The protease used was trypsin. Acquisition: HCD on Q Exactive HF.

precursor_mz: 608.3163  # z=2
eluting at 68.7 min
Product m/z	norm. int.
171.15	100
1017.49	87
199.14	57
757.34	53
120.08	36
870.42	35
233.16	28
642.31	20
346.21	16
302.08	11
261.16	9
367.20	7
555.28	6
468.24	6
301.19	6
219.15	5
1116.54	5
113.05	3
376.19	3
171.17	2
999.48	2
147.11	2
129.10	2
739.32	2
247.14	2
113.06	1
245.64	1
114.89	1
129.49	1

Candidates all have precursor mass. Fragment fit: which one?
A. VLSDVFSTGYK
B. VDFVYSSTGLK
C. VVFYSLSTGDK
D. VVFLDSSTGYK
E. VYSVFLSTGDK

Result: D, VVFLDSSTGYK. Match counts for b and y ions: 5 for A, 2 for B, 6 for C, 10 for D and 2 for E.

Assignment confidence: 0.99
Ions assigned: imm(F) at 120.08 | y1-H2O at 129.10 | y1 at 147.11 | a2 at 171.15 | b2 at 199.14 | int(VF-CO) at 219.15 | int(FL-CO) at 233.16 | int(VF) at 247.14 | int(FL) at 261.16 | b3 at 346.21 | y3 at 367.20 | int(FLD) at 376.19 | y4 at 468.24 | y5 at 555.28 | y6 at 642.31 | y7 at 757.34 | y8 at 870.42 | y9-H2O at 999.48 | y9 at 1017.49